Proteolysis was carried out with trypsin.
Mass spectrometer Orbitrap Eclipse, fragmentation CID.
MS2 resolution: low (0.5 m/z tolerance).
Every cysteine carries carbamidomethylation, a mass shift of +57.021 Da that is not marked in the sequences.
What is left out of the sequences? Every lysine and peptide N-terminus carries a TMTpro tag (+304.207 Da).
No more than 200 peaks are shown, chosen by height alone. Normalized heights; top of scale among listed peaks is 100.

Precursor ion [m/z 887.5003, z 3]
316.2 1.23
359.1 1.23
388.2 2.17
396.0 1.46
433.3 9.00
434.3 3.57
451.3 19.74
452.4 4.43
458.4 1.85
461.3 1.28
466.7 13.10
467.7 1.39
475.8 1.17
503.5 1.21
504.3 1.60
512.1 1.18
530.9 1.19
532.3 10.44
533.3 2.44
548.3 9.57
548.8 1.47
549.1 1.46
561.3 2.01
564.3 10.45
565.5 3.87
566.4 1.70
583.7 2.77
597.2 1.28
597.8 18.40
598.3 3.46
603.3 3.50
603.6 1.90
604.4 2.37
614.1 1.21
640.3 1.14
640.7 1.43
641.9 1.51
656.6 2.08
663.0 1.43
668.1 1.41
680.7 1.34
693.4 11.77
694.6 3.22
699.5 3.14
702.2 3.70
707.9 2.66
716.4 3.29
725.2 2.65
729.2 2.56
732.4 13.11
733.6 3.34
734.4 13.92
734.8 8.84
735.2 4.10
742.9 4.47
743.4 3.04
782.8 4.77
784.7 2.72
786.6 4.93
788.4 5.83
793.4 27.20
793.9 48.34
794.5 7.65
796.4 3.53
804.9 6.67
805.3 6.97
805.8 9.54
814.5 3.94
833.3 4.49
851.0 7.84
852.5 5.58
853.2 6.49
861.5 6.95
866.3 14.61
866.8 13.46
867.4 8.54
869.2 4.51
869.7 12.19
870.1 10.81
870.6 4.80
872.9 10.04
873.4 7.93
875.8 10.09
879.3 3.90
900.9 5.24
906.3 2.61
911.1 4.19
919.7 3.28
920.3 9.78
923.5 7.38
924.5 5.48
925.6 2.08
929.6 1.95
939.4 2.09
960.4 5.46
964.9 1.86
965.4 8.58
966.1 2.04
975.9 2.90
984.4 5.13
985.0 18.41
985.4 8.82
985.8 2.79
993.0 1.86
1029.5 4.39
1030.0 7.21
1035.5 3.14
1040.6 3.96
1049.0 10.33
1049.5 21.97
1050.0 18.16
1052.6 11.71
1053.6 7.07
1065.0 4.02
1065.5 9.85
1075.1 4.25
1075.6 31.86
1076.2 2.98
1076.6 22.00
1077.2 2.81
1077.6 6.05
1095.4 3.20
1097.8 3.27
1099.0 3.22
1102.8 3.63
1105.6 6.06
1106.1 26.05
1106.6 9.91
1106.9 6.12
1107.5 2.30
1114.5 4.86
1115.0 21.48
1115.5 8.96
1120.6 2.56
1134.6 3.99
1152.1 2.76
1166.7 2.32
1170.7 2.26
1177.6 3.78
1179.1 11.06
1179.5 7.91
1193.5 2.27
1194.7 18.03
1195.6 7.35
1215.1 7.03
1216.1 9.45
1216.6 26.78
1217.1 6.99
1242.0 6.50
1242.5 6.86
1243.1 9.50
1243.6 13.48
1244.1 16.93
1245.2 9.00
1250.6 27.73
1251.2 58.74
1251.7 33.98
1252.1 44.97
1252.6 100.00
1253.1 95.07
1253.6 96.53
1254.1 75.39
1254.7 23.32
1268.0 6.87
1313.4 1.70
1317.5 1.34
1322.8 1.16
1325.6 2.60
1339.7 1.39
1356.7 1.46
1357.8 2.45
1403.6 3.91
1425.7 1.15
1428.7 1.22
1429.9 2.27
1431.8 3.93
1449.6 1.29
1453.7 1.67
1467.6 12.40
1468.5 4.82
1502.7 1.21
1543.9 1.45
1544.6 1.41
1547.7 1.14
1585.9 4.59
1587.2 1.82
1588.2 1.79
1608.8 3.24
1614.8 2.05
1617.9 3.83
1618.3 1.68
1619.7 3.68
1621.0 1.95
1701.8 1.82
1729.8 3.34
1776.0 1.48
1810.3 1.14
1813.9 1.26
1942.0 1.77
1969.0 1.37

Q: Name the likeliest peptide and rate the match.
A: QVAEEVDTKETEELK
Match probability: 99%

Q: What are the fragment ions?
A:
y1: 451.3
y2: 564.3
y3: 693.4
y5: 923.5
y6: 1052.6
y8: 1585.9
y8²⁺: 793.9
y9²⁺: 851.0
y11²⁺: 965.4
y12²⁺: 1029.5
y13²⁺: 1065.5
y14²⁺: 1115.0
b1: 433.3
b2: 532.3
b3: 603.3
b4: 732.4
b5: 861.5
b6: 960.4
b7: 1075.6
b9: 1608.8
b10²⁺: 869.7
b11²⁺: 920.3
b12²⁺: 985.0
b13²⁺: 1049.5
y1 13C: 452.4
b2 13C: 533.3
y2 13C: 565.5
y3 13C: 694.6
b4 13C: 733.6
y5 13C: 924.5
y6 13C: 1053.6

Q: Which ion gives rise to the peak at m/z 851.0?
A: m/z 851.0, ion y9²⁺, the last 9 residues (DTKETEELK), charge 2+.